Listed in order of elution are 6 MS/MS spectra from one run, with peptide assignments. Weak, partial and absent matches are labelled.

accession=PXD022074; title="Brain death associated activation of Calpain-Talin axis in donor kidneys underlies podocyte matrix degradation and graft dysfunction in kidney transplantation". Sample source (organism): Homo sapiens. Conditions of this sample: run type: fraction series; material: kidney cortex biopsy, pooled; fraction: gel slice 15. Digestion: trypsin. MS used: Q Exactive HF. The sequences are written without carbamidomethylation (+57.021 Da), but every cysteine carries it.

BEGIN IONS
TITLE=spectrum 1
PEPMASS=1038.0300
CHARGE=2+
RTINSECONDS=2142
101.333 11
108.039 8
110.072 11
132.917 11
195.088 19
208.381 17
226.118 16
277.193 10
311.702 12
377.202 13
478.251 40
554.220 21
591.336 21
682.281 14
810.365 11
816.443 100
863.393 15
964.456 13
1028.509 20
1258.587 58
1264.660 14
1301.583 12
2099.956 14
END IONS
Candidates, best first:
- HGTEEQKATYLPQLTTEK selected as M+1, probability 0.99
Formula: C90H144N24O32
Monoisotopic mass: 2073.0378 Da
Stretches of unproven order: H1-G2, T3-E5, A8-L11, P12-Q13, T16-E17
Peak identities: 110.072 imm H | 195.088 b2 | 226.118 internal PQ | 377.202 y3 | 478.251 y4 | 554.220 b5 | 591.336 y5 | 682.281 b6 | 810.365 b7 | 816.443 y7 | 863.393 b8-18 | 964.456 b17^2+ | 1028.509 p-18^2+ | 1258.587 b11 | 1264.660 y11

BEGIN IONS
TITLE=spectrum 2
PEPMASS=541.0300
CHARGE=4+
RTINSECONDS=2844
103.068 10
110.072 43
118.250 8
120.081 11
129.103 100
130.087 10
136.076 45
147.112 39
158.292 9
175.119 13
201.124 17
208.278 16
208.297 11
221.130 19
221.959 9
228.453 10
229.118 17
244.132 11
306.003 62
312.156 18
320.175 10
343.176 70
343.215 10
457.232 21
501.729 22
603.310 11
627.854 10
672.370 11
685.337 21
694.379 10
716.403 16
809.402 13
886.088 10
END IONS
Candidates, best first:
- YRHLDMADLEAKLQEAQK selected as M+2, probability 0.90
Formula: C93H151N27O30S
Monoisotopic mass: 2158.0841 Da
Stretches of unproven order: Y1-R2, L4-D5, A7-D8, L9-K12, Q14-Q17
Peak identities: 110.072 imm H | 129.103 y1-18 | 130.087 y1-17 | 136.076 imm Y | 147.112 y1 | 229.118 b3^2+ | 320.175 b2 | 343.176 b5^2+ | 457.232 b3 | 501.729 b8^2+ | 603.310 y5 | 672.370 y12^2+ | 685.337 b5 | 716.403 y6

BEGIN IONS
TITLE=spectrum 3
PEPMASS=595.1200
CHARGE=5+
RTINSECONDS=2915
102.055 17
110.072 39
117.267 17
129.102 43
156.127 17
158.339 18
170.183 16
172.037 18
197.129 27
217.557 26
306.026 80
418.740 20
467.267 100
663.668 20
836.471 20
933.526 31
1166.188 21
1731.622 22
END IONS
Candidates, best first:
- AAIAWEAGKPLCIEEVEVAPPKAHEVR selected as M+1, probability 0.60
Peak identities: 102.055 imm E | 110.072 imm H | 418.740 y7^2+ | 467.267 y8^2+ | 836.471 y7 | 933.526 y8

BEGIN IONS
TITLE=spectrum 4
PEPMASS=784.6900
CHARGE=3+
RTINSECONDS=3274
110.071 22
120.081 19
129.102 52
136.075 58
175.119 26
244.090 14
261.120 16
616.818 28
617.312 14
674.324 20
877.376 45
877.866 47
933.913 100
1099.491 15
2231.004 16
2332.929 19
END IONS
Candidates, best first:
- AGDQIICMDDVYGGTNRYFR selected as M+1, probability 0.90
Formula: C100H151N29O33S2
Monoisotopic mass: 2350.0471 Da
Stretches of unproven order: A1-D3, Q4-I6, C7-D9, V11-R17, Y18-F19
Peak identities: 120.081 imm F | 136.075 imm Y | 175.119 y1 | 244.090 b3 | 616.818 y10^2+ | 674.324 y11^2+ | 877.376 y14^2+ | 933.913 b17^2+

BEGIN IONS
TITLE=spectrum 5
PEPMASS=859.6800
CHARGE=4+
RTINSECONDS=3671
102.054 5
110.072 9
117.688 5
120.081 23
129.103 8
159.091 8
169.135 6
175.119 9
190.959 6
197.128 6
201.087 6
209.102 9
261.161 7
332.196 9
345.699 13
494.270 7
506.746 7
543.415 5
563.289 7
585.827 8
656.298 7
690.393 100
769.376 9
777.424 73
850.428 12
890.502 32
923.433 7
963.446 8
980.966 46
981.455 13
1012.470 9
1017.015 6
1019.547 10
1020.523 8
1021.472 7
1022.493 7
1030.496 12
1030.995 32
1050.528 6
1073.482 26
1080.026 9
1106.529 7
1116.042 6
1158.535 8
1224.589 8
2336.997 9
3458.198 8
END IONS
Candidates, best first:
- AHTTSTGLWGLVN[Deamidated]NAGHNEVVADAELSPVATFR, probability 0.30
- AHTTSTGLWGLVNN[Deamidated]AGHNEVVADAELSPVATFR, probability 0.25
- AHTTSTGLWGLVNNAGHN[Deamidated]EVVADAELSPVATFR, probability 0.20
The fragments leave the site open.
Peak identities under the best match: 102.054 imm E | 110.072 imm H | 120.081 imm F | 159.091 imm W | 169.135 internal PV-28 | 175.119 y1 | 197.128 internal PV | 201.087 internal AE | 209.102 b2 | 345.699 y6^2+ | 494.270 y4 | 506.746 b10^2+ | 563.289 b11^2+ | 656.298 b7 | 690.393 y6 | 769.376 b8 | 777.424 y7 | 850.428 y16-18^2+ | 890.502 y8 | 981.455 b19^2+ | 1012.470 b10 | 1019.547 y9 | 1022.493 b20-17^2+ | 1030.995 b20^2+ | 1106.529 y21^2+ | 1116.042 b22^2+

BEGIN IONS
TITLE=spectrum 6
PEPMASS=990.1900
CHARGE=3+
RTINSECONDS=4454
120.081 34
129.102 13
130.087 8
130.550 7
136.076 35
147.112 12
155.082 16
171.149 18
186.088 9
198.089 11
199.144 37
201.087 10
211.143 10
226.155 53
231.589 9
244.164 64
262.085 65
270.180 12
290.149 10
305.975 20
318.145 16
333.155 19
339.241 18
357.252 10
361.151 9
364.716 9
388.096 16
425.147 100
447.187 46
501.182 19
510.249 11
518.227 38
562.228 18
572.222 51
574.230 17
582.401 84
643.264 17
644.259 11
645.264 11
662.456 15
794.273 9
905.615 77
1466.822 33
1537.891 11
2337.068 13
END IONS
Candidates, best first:
- M[Oxidation]NYIGQFLPGYEAPAFMDPLLPKLPK selected as M+2, probability 0.85
Formula: C141H212N30O36S2
Monoisotopic mass: 2965.5122 Da
Stretches of unproven order: M1-N2, I4-E12, P14-D18, P19-L21, P22-K23
Peak identities: 120.081 imm F | 129.102 y1-18 | 130.087 y1-17 | 136.076 imm Y | 147.112 y1 | 155.082 internal PG | 186.088 internal GQ | 201.087 internal EA | 211.143 internal LP | 226.155 y2-18 | 244.164 y2 | 262.085 b2 | 318.145 internal PGY | 333.155 internal GQF | 339.241 y3-18 | 357.252 y3 | 361.151 b3-64 | 425.147 b3 | 447.187 internal PGYE | 562.228 internal PAFMD | 582.401 y5 | 662.456 internal PLLPKL | 905.615 y8 | 1466.822 y13 | 1537.891 y14